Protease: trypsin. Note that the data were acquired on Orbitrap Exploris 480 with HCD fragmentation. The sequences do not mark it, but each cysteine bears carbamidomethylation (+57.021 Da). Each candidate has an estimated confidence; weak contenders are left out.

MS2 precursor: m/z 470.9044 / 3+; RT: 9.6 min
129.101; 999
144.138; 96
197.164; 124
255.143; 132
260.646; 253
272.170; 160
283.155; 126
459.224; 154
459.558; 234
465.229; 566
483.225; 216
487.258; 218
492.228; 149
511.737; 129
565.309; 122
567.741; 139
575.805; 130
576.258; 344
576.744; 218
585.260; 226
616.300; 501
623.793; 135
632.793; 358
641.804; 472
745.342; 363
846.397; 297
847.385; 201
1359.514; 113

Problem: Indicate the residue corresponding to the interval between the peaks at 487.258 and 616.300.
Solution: Observed difference: 129.042. Matching residue: glutamate (E). Residue mass: 129.043.

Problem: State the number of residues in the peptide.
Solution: Peptide length = 12 residues.

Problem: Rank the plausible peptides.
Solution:
1. KIEGHTEENTPR	99%

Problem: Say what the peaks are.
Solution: 272.17 y(2), 487.26 y(4), 616.30 y(5), 745.34 y(6), 846.40 y(7), 492.23 y(8) 2+, 585.26 y(10) 2+, 641.80 y(11) 2+, 565.31 b(5), 283.16 b(5) 2+, 255.14 y(2)-NH3, 483.23 y(8)-H2O 2+, 511.74 y(9)-H2O 2+, 576.26 y(10)-H2O 2+, 576.74 y(10)-NH3 2+, 632.79 y(11)-H2O 2+, 465.23 precursor-NH3 3+

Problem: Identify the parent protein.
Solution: Serine/threonine-protein kinase PRP4 homolog (prpf-4, Q19727), residues 249 to 260.